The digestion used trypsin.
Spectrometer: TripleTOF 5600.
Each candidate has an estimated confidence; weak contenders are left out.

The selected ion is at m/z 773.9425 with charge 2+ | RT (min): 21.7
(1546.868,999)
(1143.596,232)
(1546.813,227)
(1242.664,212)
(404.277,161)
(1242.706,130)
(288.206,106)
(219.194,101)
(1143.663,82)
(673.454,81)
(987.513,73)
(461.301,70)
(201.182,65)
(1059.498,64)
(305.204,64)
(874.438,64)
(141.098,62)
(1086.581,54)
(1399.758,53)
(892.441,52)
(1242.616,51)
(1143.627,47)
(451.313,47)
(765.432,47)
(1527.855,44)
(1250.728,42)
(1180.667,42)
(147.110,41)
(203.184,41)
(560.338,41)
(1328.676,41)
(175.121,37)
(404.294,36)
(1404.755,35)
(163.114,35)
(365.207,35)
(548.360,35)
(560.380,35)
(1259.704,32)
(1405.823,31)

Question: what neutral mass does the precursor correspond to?
Computed: 1545.870 Da. Method: (m/z − 1.00728) × 2.

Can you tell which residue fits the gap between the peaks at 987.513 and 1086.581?
It works out to 99.068, which fits valine (V) (residue mass 99.068).

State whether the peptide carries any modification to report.
The answer is yes: an iTRAQ 8-plex tag on the N-terminus.

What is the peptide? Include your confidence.
  (+304.21)-VGVLTGNQGEIR 99%

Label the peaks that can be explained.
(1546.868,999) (none)
(1143.596,232) (y11)
(1546.813,227) (none)
(1242.664,212) (b10-NH3)
(404.277,161) (b1)
(1242.706,130) (none)
(288.206,106) (y2)
(219.194,101) (none)
(1143.663,82) (none)
(673.454,81) (b4)
(987.513,73) (y9)
(461.301,70) (b2)
(201.182,65) (none)
(1059.498,64) (none)
(305.204,64) (none)
(874.438,64) (y8)
(141.098,62) (none)
(1086.581,54) (y10)
(1399.758,53) (none)
(892.441,52) (none)
(1242.616,51) (none)
(1143.627,47) (none)
(451.313,47) (none)
(765.432,47) (precursor-NH3^2)
(1527.855,44) (none)
(1250.728,42) (none)
(1180.667,42) (none)
(147.110,41) (none)
(203.184,41) (none)
(560.338,41) (none)
(1328.676,41) (none)
(175.121,37) (y1)
(404.294,36) (none)
(1404.755,35) (none)
(163.114,35) (none)
(365.207,35) (none)
(548.360,35) (none)
(560.380,35) (b3)
(1259.704,32) (b10)
(1405.823,31) (none)

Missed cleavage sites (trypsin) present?
Count: 0.

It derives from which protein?
Peroxidase (Ahy_A01g001543, A0A445ENL7), residues 310 to 321; number of other genes with the same peptide: 1.